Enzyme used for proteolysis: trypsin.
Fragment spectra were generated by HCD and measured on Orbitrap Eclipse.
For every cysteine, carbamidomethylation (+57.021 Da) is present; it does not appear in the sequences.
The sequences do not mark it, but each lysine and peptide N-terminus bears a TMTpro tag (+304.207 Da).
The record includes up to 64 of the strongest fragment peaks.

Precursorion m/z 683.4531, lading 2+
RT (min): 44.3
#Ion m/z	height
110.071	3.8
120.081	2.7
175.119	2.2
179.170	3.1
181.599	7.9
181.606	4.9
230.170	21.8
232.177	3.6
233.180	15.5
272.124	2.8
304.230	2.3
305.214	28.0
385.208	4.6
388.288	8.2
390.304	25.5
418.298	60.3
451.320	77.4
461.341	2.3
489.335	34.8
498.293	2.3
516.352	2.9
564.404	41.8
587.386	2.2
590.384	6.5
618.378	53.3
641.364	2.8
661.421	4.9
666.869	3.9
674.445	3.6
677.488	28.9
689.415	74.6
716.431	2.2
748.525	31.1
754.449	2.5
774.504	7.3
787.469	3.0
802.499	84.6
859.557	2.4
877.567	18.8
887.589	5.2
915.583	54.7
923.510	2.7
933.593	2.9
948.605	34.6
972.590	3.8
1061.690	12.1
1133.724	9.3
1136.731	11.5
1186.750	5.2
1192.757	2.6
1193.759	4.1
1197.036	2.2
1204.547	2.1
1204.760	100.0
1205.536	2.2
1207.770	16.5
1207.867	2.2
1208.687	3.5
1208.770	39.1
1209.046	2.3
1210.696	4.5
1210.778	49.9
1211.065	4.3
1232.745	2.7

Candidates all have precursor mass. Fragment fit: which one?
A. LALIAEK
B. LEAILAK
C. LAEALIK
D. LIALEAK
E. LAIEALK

C, that is, LAEALIK.

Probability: 90%
Lower-ranked matches: LAEAILK, probability 5%
Peak labels for the first candidate:
- 451.320: y1
- 564.404: y2
- 677.488: y3
- 748.525: y4
- 877.567: y5
- 948.605: y6
- 418.298: b1
- 489.335: b2
- 618.378: b3
- 689.415: b4
- 802.499: b5
- 915.583: b6
- 859.557: y5-18
- 390.304: a1
- 461.341: a2
- 590.384: a3
- 661.421: a4
- 774.504: a5
- 887.589: a6
- 674.445: parent-18(2+)
- 272.124: int AEA
- 385.208: int AEAL
- 305.214: intact tag